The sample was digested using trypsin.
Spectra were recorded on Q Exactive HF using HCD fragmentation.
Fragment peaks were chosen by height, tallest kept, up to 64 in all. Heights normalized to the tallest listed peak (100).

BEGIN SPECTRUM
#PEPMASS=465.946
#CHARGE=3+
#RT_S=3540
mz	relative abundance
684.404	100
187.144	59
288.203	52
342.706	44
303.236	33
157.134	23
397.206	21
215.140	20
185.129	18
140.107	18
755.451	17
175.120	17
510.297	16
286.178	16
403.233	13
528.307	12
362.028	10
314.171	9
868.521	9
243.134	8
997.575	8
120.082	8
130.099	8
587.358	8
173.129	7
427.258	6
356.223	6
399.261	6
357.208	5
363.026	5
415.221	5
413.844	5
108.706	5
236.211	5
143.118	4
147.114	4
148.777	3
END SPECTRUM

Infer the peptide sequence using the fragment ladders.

The precursor at m/z 465.946, charge 3+, has a neutral mass of 1394.816 Da.

y series from the C-terminal end, starting value H2O + H+ (19.018):
y1 175.120: +156.102 = R
y2 288.203: +113.083 = L/I
y3 403.233: +115.030 = D
y? 587.358: +184.125 = possibly A + L/I
y? 684.404: +97.046 = P
y? 755.451: +71.047 = A
y? 868.521: +113.070 = L/I
y? 997.575: +129.054 = E
Step from the final y ion to the whole peptide (MH+): 398.25 = a stretch of undetermined residues

Reading from the N-terminal end, the b series starts at a proton (1.007):
b2 215.140: +214.133 = possibly L/I + T
b3 286.178: +71.038 = A
b4 399.261: +113.083 = L/I
b5 528.307: +129.046 = E

Reading, N- to C-terminus: <gap 214.133>ALELAP<gap 184.125>DLR (unresolved stretches are given as masses). L stands for leucine or isoleucine, which have the same mass.

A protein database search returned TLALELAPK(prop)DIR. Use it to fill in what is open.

TL weighs 214.132, for the gap of 214.133.
K(prop) weighs 184.121, for the gap of 184.125.
Total: 1394.813 Da calculated, 1394.816 Da from the precursor.

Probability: 0.90
What each peak is: 157.13 = int LA-28, 175.12 = y1, 185.13 = int LA, 187.14 = a2, 215.14 = b2, 243.13 = int LE, 286.18 = b3, 288.20 = y2, 314.17 = int ALE, 342.71 = y5(2+), 397.21 = int PK(prop)D, 399.26 = b4, 403.23 = y3, 427.26 = int LALE, 510.30 = b5-18, 528.31 = b5, 587.36 = y4, 684.40 = y5, 755.45 = y6, 868.52 = y7, 997.58 = y8